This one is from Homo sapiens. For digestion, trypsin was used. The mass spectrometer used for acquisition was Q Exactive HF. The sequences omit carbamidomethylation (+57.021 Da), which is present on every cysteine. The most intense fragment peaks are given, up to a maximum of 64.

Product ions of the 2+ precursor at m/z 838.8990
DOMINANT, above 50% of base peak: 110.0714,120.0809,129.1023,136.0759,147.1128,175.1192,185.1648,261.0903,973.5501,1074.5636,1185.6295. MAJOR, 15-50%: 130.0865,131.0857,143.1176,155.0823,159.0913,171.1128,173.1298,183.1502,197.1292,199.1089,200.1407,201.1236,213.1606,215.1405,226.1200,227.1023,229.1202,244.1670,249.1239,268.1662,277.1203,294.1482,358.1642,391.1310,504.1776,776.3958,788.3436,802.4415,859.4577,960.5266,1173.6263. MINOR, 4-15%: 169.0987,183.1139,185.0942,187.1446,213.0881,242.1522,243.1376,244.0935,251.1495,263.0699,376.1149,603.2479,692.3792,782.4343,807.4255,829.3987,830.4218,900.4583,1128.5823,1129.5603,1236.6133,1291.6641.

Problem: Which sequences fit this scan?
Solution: [+42.0106]-AM[+15.9949]DQVNALCEQLVK
Estimated confidence: almost certain
Alternatives: nothing close

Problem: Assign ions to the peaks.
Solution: {"129.10": "y_1-H2O", "130.09": "y_1-NH3", "147.11": "y_1", "261.09": "b_2", "376.11": "b_3", "504.18": "b_4", "603.25": "b_5", "776.40": "y_6", "960.53": "y_8", "1074.56": "y_9", "1173.63": "y_10"}

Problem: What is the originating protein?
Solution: Exportin-5 (XPO5, Q9HAV4), residues 2 to 15.

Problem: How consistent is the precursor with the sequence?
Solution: From the calculated m/z, 838.9027, an error of -4.5 ppm follows.